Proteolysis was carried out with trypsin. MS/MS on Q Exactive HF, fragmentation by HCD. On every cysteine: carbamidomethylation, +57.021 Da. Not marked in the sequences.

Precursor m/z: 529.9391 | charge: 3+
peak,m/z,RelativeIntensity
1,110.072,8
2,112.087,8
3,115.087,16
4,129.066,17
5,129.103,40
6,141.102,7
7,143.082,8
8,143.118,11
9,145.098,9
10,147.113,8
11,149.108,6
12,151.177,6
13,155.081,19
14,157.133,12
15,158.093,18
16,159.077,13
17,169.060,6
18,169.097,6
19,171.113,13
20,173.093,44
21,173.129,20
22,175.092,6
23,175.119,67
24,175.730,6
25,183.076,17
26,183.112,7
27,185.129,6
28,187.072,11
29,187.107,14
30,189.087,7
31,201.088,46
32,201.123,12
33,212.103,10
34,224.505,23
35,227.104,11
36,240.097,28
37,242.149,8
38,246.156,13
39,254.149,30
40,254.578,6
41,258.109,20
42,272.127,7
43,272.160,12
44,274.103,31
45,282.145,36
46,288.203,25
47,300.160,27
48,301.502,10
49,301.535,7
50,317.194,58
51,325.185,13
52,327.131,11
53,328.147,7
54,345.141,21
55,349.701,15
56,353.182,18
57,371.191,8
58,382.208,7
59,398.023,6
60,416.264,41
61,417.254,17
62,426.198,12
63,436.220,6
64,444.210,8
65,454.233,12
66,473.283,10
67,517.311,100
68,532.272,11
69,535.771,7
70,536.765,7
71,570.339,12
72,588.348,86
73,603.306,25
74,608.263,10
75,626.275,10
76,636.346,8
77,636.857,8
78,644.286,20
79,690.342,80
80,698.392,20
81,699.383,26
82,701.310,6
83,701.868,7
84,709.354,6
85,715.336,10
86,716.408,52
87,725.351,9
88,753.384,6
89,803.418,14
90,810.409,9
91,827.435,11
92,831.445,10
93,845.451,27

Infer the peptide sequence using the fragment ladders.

Taking the precursor at m/z 529.9391 with its charge of 3+, we get a neutral mass of 1586.795 Da.

With water plus a proton (19.018) as the starting point, the y ladder from the C-terminus reads:
y1 175.119: +156.101 = R
y2 246.156: +71.037 = A
y3 317.194: +71.038 = A
y4 416.264: +99.070 = V
y5 517.311: +101.047 = T
y6 588.348: +71.037 = A
y7 716.408: +128.060 = Q
y8 845.451: +129.043 = E
Gap between the last y ion and the whole peptide (MH+): 742.35 = an open gap

b ions: N-terminus first, starting mass one proton (1.007):
b2 201.088: +200.081 = possibly A + E (order not shown)
b3 300.160: +99.072 = V
b4 371.191: +71.031 = A
b(n) 644.286: +273.095 = possibly C(+57.02) + L/I, or S + W (order not shown)

b 644.286 plus y 845.451 differs from the neutral mass plus two protons by 99.07 = V

So far the sequence reads [200.081]VA[273.095]VEQATVAAR, with masses in place of the unread parts.

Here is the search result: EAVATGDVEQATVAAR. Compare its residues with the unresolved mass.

200.081: EA, 200.080 by calculation
273.095: TGD, 273.096 by calculation
Whole peptide: calculated 1586.790 Da, measured 1586.795.

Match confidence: near certain, 99%
Marked peaks: y5 = 517.311 | y6 = 588.348 | y1 = 175.119 | y3 = 317.194 | y7 = 716.408 | b2 = 201.088 | a2 = 173.093 | y4 = 416.264 | b3-H2O = 282.145 | TGD internal = 274.103 | EQ-H2O internal = 240.097 | y8 = 845.451 | b3 = 300.160 | y7-NH3 = 699.383 | ATGD internal = 345.141 | b7 = 644.286 | y7-H2O = 698.392 | EQ internal = 258.109 | TV-CO internal = 173.129 | y1-NH3 = 158.093 | b4-H2O = 353.182 | b2-H2O = 183.076 | AA-CO internal = 115.087 | y7-H2O++ = 349.701 | y2 = 246.156 | AV internal = 171.113 | TG internal = 159.077 | a3 = 272.160 | TV internal = 201.123 | y6-H2O = 570.339 | b5-H2O = 454.233 | AV-CO internal = 143.118 | y8-H2O = 827.435 | b7-H2O = 626.275 | b8-H2O = 725.351 | AA internal = 143.082 | AVA internal = 242.149 | imm R-NH3 = 112.087 | b4 = 371.191 | GDV internal = 272.127 | TV-H2O internal = 183.112